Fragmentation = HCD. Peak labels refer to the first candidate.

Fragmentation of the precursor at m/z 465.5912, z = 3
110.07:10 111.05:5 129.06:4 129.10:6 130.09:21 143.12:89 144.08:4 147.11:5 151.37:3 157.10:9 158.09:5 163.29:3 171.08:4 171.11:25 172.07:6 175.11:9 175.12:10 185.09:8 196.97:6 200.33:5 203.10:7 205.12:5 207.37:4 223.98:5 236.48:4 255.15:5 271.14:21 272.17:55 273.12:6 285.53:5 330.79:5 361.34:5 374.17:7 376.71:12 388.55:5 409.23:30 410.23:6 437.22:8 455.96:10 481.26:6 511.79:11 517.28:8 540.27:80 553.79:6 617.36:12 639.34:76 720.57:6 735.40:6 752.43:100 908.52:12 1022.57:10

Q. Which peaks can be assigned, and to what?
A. imm(H) at 110.07, int. GV-28 at 129.10, a2 at 143.12, int. NG-28 at 144.08, int. GV at 157.10, y1-17 at 158.09, b2 at 171.11, int. NG at 172.07, int. TT-28 at 175.11, y1 at 175.12, int. TT-18 at 185.09, int. TT at 203.10, y3^2 at 205.12, y2-17 at 255.15, int. NGV at 271.14, y2 at 272.17, int. TNG at 273.12, int. TTNG at 374.17, y6^2 at 376.71, y3 at 409.23, int. LVMH at 481.26, y9^2 at 511.79, y4 at 540.27, b11-17^2 at 553.79, y5 at 639.34, y6-17 at 735.40, y6 at 752.43, y8 at 908.52, y9 at 1022.57

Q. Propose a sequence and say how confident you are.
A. GLTTNGVLVMHPR 0.99

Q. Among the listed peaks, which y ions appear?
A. y1, y2, y3, y4, y5, y6, y8 and y9.

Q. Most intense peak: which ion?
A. The ion y6 accounts for m/z 752.43: the last 6 residues (LVMHPR), charge 1+.